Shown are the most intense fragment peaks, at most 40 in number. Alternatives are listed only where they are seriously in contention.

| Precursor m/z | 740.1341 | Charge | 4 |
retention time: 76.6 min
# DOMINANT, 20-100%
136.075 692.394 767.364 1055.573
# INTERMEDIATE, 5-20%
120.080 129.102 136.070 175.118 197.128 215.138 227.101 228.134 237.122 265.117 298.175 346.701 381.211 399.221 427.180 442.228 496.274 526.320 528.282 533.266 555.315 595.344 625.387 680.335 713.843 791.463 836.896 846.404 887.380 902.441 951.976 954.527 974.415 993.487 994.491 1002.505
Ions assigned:
175.118 → y1 +R
954.527 → y7
1055.573 → y8 +T
528.282 → y8²⁺
951.976 → b16²⁺
1002.505 → b17²⁺ +T
993.487 → b17-H2O²⁺
120.080 → immonium F
136.075 → immonium Y
Match: LQYLAFMQPHLLGNEFTHLEFPRR
Chance of being right: 60%

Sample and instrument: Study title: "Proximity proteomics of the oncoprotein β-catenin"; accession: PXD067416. Sample from Homo sapiens. Recorded for this sample: strain: HEK293T; material: cells, streptavidin pull-down of biotinylated proteins; treatment: biotin; dose: 500 µM biotin; time: 0.5 h biotin labelling; medium: DMEM with 10% fetal bovine serum. The peptides result from digestion with trypsin. Acquired on LTQ Orbitrap Velos with HCD.